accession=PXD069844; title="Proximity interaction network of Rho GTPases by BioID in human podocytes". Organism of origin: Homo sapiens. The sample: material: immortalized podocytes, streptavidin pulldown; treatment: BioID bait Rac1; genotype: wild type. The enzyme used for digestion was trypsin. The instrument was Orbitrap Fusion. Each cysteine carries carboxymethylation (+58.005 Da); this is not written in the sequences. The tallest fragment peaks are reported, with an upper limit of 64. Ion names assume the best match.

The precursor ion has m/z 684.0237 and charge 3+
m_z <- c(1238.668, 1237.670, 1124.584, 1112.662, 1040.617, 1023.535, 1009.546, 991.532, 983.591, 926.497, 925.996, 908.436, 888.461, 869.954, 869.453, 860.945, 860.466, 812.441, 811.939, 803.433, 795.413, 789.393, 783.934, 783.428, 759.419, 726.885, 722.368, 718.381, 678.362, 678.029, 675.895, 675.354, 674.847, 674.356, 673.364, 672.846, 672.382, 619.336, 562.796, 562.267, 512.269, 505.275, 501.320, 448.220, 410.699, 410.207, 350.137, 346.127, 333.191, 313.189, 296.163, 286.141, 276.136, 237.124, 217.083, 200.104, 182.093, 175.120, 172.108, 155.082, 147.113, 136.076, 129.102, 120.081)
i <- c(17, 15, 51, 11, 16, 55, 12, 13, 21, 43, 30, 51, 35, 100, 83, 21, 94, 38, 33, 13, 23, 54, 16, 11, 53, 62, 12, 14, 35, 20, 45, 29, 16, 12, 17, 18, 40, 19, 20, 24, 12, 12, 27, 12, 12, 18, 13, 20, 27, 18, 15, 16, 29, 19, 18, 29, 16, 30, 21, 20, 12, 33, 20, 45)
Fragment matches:
imm. Y	136.076
a2	172.108
y1	175.120
b2-18	182.093
b2	200.104
int(LN[Deamidated]G)	286.141
b3-17	296.163
b3	313.189
b4-18	410.207
y4	501.320
y9^2+	512.269
y10^2+	562.796
y11^2+	619.336
y6	672.382
y12-18^2+	674.356
y12-17^2+	674.847
prec-18^3+	678.029
prec-17^3+	678.362
y13^2+	726.885
y7	759.419
y14^2+	783.428
y14^2+ isotope	783.934
b8-18	795.413
y15-17^2+	803.433
y15^2+	811.939
y15^2+ isotope	812.441
y8	860.466
y16-17^2+	860.945
y16^2+	869.453
y16^2+ isotope	869.954
y17^2+	925.996
b9	926.497
b10-18	1009.546
y9	1023.535
y10	1124.584
y11	1237.670
y11 isotope	1238.668
Candidates, best first:
- QALN[Deamidated]GLSQLTYTSGNPTKR - 98%
Molecular formula: C87H144N26O31
Calculated monoisotopic mass: 2049.0491 Da
Share of listed intensity explained: 65%
Cleavages seen: 13 of 18
Protein: Uveal autoantigen with coiled-coil domains and ankyrin repeats (UACA, Q9BZF9)
Protein positions: 1333-1351
Protein's organism: Homo sapiens
Precursor neutral mass: 2049.049 Da
Order not fixed by the main ion series: Q1-A2, S7-Q8, G14-N15, P16-K18